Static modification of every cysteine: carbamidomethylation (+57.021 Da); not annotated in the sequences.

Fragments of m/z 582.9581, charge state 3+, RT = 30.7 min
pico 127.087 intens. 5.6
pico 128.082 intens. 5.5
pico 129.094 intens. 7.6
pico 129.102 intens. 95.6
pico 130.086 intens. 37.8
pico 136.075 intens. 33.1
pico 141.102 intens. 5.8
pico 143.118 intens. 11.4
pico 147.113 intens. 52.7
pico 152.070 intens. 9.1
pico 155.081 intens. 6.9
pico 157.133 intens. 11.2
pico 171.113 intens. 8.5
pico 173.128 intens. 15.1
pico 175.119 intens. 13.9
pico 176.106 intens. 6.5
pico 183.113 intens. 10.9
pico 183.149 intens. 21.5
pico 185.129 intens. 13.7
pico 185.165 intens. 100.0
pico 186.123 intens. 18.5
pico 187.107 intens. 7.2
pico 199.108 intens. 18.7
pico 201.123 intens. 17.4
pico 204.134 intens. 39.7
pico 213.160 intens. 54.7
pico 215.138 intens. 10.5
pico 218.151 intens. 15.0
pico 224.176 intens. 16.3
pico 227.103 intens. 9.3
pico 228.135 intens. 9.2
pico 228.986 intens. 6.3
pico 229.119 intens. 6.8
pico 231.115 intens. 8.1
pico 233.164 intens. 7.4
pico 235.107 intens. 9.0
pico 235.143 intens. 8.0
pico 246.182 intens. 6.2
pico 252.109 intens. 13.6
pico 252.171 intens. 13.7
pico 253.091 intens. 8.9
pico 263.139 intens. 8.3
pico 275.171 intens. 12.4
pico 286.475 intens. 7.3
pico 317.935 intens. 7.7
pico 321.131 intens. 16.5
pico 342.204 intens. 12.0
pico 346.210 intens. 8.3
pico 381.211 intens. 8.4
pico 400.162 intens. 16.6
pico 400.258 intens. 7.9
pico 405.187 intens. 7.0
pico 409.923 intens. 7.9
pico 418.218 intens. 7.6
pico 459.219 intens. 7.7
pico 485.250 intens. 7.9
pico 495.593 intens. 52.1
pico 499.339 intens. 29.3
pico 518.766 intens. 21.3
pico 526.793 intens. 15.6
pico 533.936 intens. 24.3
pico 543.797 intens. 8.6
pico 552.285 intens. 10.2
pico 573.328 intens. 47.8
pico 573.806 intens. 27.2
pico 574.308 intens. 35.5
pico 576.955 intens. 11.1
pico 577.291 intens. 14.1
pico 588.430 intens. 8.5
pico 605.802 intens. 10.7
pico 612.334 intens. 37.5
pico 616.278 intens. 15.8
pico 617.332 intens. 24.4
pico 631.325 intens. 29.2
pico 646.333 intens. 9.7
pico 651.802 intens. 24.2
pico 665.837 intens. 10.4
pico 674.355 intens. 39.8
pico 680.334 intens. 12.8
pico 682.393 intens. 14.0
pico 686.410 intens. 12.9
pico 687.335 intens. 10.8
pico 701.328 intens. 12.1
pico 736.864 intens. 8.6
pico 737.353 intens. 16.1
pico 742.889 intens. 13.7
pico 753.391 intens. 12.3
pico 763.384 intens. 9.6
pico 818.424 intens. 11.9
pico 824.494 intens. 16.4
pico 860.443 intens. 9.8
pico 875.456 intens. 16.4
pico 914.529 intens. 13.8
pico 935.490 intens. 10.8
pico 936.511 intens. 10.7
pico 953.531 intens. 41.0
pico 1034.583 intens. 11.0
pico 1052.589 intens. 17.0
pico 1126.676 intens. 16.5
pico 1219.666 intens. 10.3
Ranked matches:
* FDHNFEAVRDAVAAGK | firm, 99%
Formula: C77H115N23O24
Bond coverage: 11 of 15
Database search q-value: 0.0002
Observed mass: 1745.852 Da
Peak annotations:
- y1-18, 129.10
- y1-17, 130.09
- y1, 147.11
- y2-18, 186.12
- y2-17, 187.11
- y2, 204.13
- a2, 235.11
- y3, 275.17
- y4, 346.21
- b3, 400.16
- y14^3, 495.59
- y15^3, 533.94
- y11^2, 543.80
- precursor-18^3, 576.96
- precursor-17^3, 577.29
- b10^2, 616.28
- y12^2, 617.33
- b11^2, 651.80
- y13-17^2, 665.84
- y13^2, 674.36
- b12^2, 701.33
- y14^2, 742.89

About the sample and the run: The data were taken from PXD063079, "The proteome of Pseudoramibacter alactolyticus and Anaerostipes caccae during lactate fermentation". The study's record names Anaerostipes caccae and Pseudoramibacter alactolyticus. Recorded for this sample: material: cells; time: mid-exponential phase. The digestion used trypsin. Which instrument and fragmentation? Q Exactive and HCD.